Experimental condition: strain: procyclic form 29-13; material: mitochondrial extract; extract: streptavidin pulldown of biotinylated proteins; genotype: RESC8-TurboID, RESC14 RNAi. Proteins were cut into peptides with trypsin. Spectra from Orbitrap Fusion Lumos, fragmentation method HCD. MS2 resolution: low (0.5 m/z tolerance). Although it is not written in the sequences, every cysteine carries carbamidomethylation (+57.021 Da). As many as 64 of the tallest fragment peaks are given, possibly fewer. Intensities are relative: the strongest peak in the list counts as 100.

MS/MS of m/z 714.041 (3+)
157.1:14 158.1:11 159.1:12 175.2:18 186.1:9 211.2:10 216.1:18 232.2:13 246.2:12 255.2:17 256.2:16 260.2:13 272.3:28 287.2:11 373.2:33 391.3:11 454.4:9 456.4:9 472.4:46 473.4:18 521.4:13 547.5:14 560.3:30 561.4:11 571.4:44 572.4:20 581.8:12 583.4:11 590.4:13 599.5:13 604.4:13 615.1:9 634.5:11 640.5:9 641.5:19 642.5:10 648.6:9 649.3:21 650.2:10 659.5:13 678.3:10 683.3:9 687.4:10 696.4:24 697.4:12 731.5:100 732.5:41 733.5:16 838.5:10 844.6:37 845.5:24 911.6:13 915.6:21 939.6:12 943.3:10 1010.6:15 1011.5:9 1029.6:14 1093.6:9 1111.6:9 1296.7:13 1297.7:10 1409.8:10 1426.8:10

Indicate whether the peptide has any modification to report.
No, there is none to report.

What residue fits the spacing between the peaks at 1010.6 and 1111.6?
A residue mass of 101.0, that of threonine (T), matches the observed gap of 101.0.

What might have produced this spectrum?
VGVYASHGPAATNALCVVTPR (99%)

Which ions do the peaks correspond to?
b2 or y1-H2O at 157.1 | y1 at 175.2 | y2-NH3 at 255.2 | y2 at 272.3 | y3 at 373.2 | a4 at 391.3 | y4-H2O at 454.4 | y4 at 472.4 | y4 13C at 473.4 | b12-H2O++ at 547.5 | y5 at 571.4 | y5 13C at 572.4 | b13-H2O++ at 604.4 | b7-H2O or b15-H2O++ at 696.4 | y6 at 731.5 | y6 13C at 732.5 | y7 at 844.6 | y7 13C at 845.5 | y8 at 915.6 | b10 at 939.6 | y18++ at 943.3 | b11 at 1010.6 | b11 13C at 1011.5 | y9 at 1029.6 | b12-H2O at 1093.6 | b12 at 1111.6 | b14 at 1296.7 | b14 13C at 1297.7 | b15 at 1409.8 | y14 at 1426.8

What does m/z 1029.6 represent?
mz=1029.6; ion=y9; description=the last 9 residues (NALCVVTPR), charge 1+

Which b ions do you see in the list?
b10, b11, b12, b14 and b15.